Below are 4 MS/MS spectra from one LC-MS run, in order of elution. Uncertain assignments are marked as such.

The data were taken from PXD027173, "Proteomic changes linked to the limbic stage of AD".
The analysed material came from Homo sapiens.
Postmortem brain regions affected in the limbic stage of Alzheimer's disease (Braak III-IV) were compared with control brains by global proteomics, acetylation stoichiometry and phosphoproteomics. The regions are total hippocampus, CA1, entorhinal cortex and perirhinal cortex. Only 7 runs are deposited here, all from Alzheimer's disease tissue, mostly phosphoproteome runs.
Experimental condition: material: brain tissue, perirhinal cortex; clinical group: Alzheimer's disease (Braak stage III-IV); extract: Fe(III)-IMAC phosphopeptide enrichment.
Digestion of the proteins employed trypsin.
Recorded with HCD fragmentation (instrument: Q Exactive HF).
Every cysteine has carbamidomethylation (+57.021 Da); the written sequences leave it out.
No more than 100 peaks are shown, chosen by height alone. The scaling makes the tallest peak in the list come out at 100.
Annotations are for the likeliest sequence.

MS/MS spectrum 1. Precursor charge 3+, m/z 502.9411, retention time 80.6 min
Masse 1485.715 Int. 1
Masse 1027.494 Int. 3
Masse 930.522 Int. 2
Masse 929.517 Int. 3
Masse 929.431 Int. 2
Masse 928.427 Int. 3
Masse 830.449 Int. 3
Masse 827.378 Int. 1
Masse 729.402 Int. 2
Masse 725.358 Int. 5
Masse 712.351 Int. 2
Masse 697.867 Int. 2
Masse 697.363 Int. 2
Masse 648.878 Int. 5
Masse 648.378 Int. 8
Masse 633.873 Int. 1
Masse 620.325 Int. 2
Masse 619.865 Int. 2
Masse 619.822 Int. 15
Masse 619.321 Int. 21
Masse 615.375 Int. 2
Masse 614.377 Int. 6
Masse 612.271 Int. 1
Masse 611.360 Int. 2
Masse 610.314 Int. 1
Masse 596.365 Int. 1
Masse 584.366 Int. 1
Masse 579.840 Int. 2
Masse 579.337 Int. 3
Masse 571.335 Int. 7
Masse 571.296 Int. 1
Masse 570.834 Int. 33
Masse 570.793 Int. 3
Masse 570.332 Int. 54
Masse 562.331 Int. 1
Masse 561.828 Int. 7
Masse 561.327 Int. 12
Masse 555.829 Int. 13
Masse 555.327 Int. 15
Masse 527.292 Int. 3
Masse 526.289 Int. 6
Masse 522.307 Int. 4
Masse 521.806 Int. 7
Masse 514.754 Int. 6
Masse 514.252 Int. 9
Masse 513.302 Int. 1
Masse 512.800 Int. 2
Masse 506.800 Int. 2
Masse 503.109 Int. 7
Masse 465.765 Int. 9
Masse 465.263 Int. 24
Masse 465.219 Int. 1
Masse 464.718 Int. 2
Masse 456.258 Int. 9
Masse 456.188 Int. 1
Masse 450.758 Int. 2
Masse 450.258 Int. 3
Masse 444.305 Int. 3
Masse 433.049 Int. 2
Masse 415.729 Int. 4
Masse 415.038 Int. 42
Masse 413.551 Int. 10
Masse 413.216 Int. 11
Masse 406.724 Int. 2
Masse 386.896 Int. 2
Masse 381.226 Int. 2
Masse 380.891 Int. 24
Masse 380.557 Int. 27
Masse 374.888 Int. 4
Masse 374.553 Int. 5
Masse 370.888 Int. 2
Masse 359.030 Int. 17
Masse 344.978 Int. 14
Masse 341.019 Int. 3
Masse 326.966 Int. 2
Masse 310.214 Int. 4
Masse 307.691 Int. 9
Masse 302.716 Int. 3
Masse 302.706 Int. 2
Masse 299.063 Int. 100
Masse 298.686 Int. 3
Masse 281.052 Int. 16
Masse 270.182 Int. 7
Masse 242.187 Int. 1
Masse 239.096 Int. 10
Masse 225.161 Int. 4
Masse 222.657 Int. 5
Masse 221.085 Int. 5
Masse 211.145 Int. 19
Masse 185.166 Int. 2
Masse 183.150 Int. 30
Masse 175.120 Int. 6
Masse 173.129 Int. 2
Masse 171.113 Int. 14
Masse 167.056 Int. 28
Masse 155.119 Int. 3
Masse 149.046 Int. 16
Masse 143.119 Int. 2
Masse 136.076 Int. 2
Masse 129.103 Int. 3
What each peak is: {"175.120": "y1 +R", "444.305": "y3 +LR", "222.657": "y3^2", "712.351": "y5 +S[Phospho]T", "827.378": "y6 +D", "928.427": "y7 +T", "464.718": "y7^2", "1027.494": "y8 +V", "514.252": "y8^2", "570.793": "y9^2 +I", "619.321": "y10^2 +P", "413.216": "y10^3", "697.363": "y12^2 +GV", "171.113": "b2 +LG", "270.182": "b3 +V", "614.377": "y5-H3PO4", "307.691": "y5-H3PO4^2", "729.402": "y6-H3PO4", "830.449": "y7-H3PO4", "415.729": "y7-H3PO4^2", "929.517": "y8-H3PO4", "465.263": "y8-H3PO4^2", "521.806": "y9-H3PO4^2", "570.332": "y10-H3PO4^2", "610.314": "y10-H2O^2", "619.865": "y11-H3PO4^2", "648.378": "y12-H3PO4^2", "143.119": "a2", "242.187": "a3", "310.214": "int. VPI", "526.289": "int. PIVTD", "413.551": "y10^3 iso1", "465.219": "y7^2 iso1", "465.765": "y8-H3PO4^2 iso1", "514.754": "y8^2 iso1", "522.307": "y9-H3PO4^2 iso1", "527.292": "int. PIVTD iso1", "570.834": "y10-H3PO4^2 iso1", "571.296": "y9^2 iso1", "571.335": "y10-H3PO4^2 iso2", "615.375": "y5-H3PO4 iso1", "619.822": "y10^2 iso1", "620.325": "y10^2 iso2", "648.878": "y12-H3PO4^2 iso1", "697.867": "y12^2 iso1", "929.431": "y7 iso1", "930.522": "y8-H3PO4 iso1"}
Top hit: LGVPIVTDS[Phospho]TLRR (0.60) or LGVPIVTDST[Phospho]LRR (0.35)
Neutral mass: 1505.801 Da

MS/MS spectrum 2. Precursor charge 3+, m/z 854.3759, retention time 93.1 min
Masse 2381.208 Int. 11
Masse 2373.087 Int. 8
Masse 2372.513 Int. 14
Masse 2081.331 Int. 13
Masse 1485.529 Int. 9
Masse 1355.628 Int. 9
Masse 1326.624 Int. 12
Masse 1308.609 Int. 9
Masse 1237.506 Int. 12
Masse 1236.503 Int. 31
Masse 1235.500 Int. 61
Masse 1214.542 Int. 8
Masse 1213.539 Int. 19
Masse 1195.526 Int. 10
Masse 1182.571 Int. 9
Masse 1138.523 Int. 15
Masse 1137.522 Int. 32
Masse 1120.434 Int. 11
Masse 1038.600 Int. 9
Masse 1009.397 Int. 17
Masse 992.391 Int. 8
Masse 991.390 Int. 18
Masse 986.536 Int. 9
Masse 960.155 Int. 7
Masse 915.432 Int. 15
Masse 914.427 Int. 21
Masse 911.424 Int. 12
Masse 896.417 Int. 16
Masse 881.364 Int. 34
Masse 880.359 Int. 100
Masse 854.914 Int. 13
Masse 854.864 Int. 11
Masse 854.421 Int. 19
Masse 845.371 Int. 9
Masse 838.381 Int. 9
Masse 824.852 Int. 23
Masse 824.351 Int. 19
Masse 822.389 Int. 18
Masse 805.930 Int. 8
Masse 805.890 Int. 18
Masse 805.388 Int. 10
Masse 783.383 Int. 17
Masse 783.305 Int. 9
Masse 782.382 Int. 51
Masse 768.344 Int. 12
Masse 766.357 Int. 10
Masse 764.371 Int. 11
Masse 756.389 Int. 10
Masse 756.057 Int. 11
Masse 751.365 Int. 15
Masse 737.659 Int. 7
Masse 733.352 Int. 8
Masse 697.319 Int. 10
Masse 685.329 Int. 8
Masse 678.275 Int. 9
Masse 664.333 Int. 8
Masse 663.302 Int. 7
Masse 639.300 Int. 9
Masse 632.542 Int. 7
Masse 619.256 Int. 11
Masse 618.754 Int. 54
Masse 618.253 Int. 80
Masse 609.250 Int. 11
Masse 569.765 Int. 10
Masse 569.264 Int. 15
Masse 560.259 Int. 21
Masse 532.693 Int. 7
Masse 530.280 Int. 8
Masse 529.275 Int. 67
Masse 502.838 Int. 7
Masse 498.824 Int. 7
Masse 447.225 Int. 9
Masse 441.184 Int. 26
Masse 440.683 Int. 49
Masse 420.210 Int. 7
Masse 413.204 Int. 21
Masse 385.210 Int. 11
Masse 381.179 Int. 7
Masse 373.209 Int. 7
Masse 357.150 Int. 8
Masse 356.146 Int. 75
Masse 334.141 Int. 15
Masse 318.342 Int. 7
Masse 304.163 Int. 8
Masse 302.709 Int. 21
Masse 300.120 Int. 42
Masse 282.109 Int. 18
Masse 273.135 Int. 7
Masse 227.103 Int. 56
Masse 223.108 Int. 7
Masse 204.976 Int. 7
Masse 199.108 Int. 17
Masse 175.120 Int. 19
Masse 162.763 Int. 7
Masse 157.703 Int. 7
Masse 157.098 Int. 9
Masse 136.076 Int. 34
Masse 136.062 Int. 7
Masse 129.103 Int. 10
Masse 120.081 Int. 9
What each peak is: {"175.120": "y1 +R", "304.163": "y2 +E", "529.275": "y4 +PQ", "783.305": "y6 +SS[Phospho]", "880.359": "y7 +P", "440.683": "y7^2", "1009.397": "y8 +E", "1235.500": "y10 +PE", "618.253": "y10^2", "824.351": "y14^2", "664.333": "b6", "751.365": "b7 +S", "914.427": "b8 +Y", "1213.539": "b11 +PSD", "1326.624": "b12 +L", "685.329": "y6-H3PO4", "782.382": "y7-H3PO4", "911.424": "y8-H3PO4", "991.390": "y8-H2O", "1120.434": "y9-H2O", "1137.522": "y10-H3PO4", "569.264": "y10-H3PO4^2", "609.250": "y10-H2O^2", "334.141": "b3-H2O", "447.225": "b4-H2O", "733.352": "b7-H2O", "896.417": "b8-H2O", "1195.526": "b11-H2O", "1308.609": "b12-H2O", "223.108": "a2", "199.108": "int. PE-CO", "227.103": "int. PE", "282.109": "int. PSD-H2O", "300.120": "int. PSD", "356.146": "int. PEE", "373.209": "int. STLA", "413.204": "int. PSDL", "639.300": "int. PSDLPE", "136.076": "imm. Y", "357.150": "int. PEE iso1", "441.184": "y7^2 iso1", "530.280": "y4 iso1", "569.765": "y10-H3PO4^2 iso1", "618.754": "y10^2 iso1", "619.256": "y10^2 iso2", "783.383": "y7-H3PO4 iso1", "824.852": "y14^2 iso1", "881.364": "y7 iso1", "915.432": "b8 iso1", "992.391": "y8-H2O iso1", "1138.523": "y10-H3PO4 iso1", "1214.542": "b11 iso1", "1236.503": "y10 iso1", "1237.506": "y10 iso2"}
Top hit: YSTLAQSYPSDLPEEPSS[Phospho]PQER (0.75) or YSTLAQSYPSDLPEEPS[Phospho]SPQER (0.20)
Neutral mass: 2560.106 Da

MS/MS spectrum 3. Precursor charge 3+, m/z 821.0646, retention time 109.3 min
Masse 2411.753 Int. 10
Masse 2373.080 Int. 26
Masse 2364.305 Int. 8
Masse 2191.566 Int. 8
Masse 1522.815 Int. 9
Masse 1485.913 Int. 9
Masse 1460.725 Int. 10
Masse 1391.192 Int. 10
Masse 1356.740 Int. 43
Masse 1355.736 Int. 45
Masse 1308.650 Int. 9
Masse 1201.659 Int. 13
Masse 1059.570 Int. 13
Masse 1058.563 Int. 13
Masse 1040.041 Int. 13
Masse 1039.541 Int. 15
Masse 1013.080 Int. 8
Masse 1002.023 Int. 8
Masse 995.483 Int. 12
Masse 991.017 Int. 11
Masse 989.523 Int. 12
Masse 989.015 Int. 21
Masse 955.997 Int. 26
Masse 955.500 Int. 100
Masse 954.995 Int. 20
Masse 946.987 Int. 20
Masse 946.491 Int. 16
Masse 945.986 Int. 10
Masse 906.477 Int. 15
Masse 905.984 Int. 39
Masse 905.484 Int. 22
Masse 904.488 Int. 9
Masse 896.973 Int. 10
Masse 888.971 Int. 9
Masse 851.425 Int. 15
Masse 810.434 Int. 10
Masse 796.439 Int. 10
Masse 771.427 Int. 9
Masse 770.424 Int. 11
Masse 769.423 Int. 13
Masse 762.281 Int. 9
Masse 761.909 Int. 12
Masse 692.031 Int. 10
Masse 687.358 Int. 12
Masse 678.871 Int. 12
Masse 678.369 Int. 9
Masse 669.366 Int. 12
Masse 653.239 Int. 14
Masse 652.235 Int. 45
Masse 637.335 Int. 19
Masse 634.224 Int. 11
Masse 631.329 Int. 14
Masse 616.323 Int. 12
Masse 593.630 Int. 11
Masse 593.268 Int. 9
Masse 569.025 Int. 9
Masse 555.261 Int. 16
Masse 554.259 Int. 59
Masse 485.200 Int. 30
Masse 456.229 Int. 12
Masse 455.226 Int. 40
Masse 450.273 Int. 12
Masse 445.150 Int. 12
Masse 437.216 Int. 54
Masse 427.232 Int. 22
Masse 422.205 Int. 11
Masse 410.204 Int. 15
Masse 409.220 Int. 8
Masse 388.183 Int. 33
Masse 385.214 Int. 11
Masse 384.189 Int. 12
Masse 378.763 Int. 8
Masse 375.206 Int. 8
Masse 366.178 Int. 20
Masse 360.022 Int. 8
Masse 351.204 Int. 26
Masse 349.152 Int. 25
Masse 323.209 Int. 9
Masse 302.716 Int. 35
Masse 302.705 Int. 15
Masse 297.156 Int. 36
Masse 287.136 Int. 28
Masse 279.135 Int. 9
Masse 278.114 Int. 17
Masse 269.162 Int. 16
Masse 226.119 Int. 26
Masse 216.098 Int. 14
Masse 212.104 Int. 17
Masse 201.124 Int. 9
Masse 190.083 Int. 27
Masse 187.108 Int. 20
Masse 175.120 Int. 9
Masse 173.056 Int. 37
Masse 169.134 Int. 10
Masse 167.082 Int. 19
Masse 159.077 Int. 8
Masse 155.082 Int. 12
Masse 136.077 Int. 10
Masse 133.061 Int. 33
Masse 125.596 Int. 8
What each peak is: {"133.061": "y1 +N", "190.083": "y2 +G", "388.183": "y4 +PT", "652.235": "y6 +PS[Phospho]", "159.077": "b2 +AS", "287.136": "b4 +AG", "384.189": "b5 +P", "455.226": "b6 +A", "904.488": "b11", "905.484": "b20^2", "173.056": "y2-NH3", "554.259": "y6-H3PO4", "634.224": "y6-H2O", "851.425": "y9-H3PO4", "954.995": "y20-H3PO4^2", "212.104": "b3-H2O", "366.178": "b5-H2O", "437.216": "b6-H2O", "1058.563": "b13-H2O", "427.232": "a6", "216.098": "int. SAG", "226.119": "int. AGP", "297.156": "int. AGPA", "351.204": "int. PGPV", "450.273": "int. PGPVV", "456.229": "b6 iso1", "555.261": "y6-H3PO4 iso1", "653.239": "y6 iso1", "905.984": "b20^2 iso1", "1059.570": "b13-H2O iso1"}
Top hit: ASAGPAPGPVVTAEGLHPSLPS[Phospho]PTGN (0.90)
PTMs: phosphorylation on S22; Chemical formula: C104H166N29O38P; Calculated monoisotopic mass: 2460.1686 Da; Precursor error: +1.4 ppm; Neutral mass: 2460.172 Da; Order taken from the database: A1-S2, A3-G4, P7-V11, T12-L20, P21-S22, P23-T24

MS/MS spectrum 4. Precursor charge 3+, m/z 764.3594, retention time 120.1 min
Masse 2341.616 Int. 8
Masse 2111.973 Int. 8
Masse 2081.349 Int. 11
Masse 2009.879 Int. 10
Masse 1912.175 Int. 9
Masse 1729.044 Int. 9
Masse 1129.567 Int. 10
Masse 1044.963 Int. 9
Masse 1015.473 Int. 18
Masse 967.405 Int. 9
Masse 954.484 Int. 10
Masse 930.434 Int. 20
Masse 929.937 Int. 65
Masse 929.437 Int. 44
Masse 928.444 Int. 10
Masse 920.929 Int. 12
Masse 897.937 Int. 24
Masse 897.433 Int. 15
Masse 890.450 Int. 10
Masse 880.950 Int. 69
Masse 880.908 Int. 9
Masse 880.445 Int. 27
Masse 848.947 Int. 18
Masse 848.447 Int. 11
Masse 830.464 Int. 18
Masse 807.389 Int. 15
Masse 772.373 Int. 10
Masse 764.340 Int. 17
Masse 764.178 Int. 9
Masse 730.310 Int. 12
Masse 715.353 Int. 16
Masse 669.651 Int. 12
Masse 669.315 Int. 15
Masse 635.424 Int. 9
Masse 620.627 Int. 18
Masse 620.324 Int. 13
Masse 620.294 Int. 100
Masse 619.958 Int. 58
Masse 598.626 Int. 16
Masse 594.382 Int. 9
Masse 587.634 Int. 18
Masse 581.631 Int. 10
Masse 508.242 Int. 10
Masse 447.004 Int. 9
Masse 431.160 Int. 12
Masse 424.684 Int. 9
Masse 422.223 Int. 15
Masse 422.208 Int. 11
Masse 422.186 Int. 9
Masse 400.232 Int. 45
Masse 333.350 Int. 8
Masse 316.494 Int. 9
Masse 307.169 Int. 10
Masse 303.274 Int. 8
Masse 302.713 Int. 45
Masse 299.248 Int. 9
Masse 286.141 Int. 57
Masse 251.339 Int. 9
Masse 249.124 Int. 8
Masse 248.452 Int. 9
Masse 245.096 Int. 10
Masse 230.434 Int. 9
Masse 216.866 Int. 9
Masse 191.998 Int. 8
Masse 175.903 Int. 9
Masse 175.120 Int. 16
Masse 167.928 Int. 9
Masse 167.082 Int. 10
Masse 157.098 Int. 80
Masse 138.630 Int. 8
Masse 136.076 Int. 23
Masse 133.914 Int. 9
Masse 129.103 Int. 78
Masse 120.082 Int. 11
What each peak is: {"175.120": "y1 +R", "400.232": "y3 +PQ", "928.444": "y7", "1015.473": "y8 +S", "508.242": "y8^2", "807.389": "y14^2", "880.908": "y15^2 +M[Oxidation]", "929.437": "y16^2 +P", "157.098": "b2 +GV", "286.141": "b3 +E", "620.324": "y5-H3PO4", "830.464": "y7-H3PO4", "880.445": "y16-H3PO4^2", "897.433": "y16-CH4SO^2", "920.929": "y16-NH3^2", "129.103": "a2", "431.160": "int. PM[Oxidation]AD", "120.082": "imm. F", "880.950": "y16-H3PO4^2 iso1", "897.937": "y16-CH4SO^2 iso1", "929.937": "y16^2 iso1", "930.434": "y16^2 iso2"}
Top hit: GVEFPM[Oxidation]ADLDALSPIHT[Phospho]PQR as its M+1 isotope (0.95)
PTMs: oxidation on M6 and phosphorylation on T17; Chemical formula: C97H153N26O34PS; Calculated monoisotopic mass: 2289.0501 Da; Neutral mass: 2290.056 Da (M+1 peak); Order taken from the database: G1-V2, A7-L12, P14-T17, P18-Q19